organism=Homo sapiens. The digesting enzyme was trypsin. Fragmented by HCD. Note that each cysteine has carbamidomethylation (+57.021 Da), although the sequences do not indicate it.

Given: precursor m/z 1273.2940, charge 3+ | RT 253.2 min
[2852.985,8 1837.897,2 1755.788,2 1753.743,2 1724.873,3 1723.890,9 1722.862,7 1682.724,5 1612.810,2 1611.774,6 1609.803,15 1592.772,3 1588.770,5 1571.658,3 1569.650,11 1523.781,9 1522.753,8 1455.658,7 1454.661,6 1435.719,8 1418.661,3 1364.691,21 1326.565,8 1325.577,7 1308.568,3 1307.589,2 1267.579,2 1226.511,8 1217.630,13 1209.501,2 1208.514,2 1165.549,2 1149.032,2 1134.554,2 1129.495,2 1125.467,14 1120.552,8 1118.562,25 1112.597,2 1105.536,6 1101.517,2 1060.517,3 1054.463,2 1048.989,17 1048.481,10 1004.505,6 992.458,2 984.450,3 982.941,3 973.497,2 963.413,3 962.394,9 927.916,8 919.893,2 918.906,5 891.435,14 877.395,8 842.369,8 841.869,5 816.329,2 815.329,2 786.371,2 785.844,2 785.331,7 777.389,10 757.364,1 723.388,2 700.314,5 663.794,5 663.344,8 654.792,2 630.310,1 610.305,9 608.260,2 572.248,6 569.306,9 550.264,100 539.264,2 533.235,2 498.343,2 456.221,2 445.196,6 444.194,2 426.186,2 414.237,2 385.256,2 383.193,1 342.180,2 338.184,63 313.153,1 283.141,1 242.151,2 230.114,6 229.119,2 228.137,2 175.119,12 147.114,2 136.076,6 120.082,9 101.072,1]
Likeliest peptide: AGPSMQQDFYTVEDLATQLLSSAFVNLNNIPDYR
Assignment confidence: almost certain, 99%
Alternative assignments: none close
Mods: none
Calculated monoisotopic mass: 3816.8305 Da
Error: +7.8 ppm
Intensity explained: 64%
Bonds covered: 26 of 33
From protein: Exportin-5 (XPO5, Q9HAV4)
Observed mass: 3816.860 Da
Residues the ladder does not order: A1-S4, E13-D14, T17-L19, P31-D32
Peak identities:
101.072 → a2
120.082 → Imm-F
136.076 → Imm-Y
175.119 → y1
229.119 → VE internal
230.114 → TQ internal
242.151 → QL internal
313.153 → b4
338.184 → y2
414.237 → LATQ internal
426.186 → b5-H2O
444.194 → b5
456.221 → NLNN internal
533.235 → y4-NH3
550.264 → y4
572.248 → b6
663.344 → y5
700.314 → b7
777.389 → y6
815.329 → b8
891.435 → y7
962.394 → b9
973.497 → y17-H2O²⁺
1004.505 → y8
1101.517 → y9-NH3
1118.562 → y9
1125.467 → b10
1208.514 → b11-H2O
1209.501 → b11-NH3
1217.630 → y10
1226.511 → b11
1307.589 → b12-H2O
1308.568 → b12-NH3
1325.577 → b12
1364.691 → y11
1435.719 → y12
1522.753 → y13
1569.650 → b14
1592.772 → y14-NH3
1609.803 → y14
1682.724 → b15
1722.862 → y15
1753.743 → b16